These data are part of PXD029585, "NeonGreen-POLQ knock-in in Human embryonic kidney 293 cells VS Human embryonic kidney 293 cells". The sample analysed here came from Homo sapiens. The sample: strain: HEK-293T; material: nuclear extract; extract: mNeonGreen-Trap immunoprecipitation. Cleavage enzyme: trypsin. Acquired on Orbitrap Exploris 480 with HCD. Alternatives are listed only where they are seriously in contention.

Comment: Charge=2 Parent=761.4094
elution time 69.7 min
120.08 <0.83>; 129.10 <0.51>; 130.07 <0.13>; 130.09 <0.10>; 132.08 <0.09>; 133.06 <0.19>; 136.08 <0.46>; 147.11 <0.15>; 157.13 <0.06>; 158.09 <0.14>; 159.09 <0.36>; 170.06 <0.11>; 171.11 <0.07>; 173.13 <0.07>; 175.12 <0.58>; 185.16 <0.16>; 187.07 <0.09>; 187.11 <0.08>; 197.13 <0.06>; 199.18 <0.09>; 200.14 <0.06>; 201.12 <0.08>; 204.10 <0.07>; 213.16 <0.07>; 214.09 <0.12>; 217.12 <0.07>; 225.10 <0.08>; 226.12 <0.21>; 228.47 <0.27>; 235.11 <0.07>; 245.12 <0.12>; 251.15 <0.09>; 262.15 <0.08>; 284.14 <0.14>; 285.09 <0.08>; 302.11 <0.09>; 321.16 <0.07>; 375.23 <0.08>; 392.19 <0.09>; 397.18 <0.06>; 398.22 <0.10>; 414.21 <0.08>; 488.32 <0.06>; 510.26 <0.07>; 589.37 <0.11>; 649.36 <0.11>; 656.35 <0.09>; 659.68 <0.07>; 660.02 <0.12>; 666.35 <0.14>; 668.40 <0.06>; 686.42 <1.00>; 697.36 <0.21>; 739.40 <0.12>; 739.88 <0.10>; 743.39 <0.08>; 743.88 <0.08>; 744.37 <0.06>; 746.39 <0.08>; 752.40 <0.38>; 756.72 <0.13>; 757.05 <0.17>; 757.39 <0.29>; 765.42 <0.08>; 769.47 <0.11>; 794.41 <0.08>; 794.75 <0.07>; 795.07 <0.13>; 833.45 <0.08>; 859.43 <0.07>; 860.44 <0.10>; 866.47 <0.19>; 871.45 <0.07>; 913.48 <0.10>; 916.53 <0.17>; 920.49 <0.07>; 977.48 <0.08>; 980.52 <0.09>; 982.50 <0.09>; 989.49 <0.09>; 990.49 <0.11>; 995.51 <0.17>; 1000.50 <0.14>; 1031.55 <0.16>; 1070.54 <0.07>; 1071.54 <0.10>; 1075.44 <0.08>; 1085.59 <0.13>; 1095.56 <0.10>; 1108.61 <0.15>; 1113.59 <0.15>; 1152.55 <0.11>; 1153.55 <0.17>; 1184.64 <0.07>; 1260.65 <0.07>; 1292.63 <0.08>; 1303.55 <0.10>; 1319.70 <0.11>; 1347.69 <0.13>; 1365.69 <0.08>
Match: [Acetyl]-AGSRLETVGSIFSR, probability 0.90
Mods: acetylation on the N-terminus | Calculated mass: 1520.7947 Da | Mass error: +6.3 ppm | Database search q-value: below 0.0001 | Species: Homo sapiens | Measured neutral mass: 1520.804 Da | Residues whose order the peaks leave open: A1-R4
Fragment annotation: 175.12 [y1]; 262.15 [y2]; 666.35 [y6]; 765.42 [y7]; 866.47 [y8]; 995.51 [y9]; 1108.61 [y10]; 414.21 [b4]; 656.35 [b6]; 757.39 [b7]; 913.48 [b9]; 1000.50 [b10]; 1113.59 [b11]; 1260.65 [b12]; 1347.69 [b13]; 158.09 [y1-NH3]; 245.12 [y2-NH3]; 392.19 [y3-NH3]; 397.18 [b4-NH3]; 510.26 [b5-NH3]; 982.50 [b10-H2O]; 1095.56 [b11-H2O]; 1085.59 [a11]; 1319.70 [a13]; 752.40 [p-H2O^2]; 120.08 [Imm-F]
Looks chimeric with: WDETKGEDNIDFM[Oxidation]PTILSR, charge 3, m/z 761.69; its peaks: 302.11 [b2]; 375.23 [y3]; 488.32 [y4]; 589.37 [y5]; 686.42 [y6]; 980.52 [y8]; 1303.55 [b11]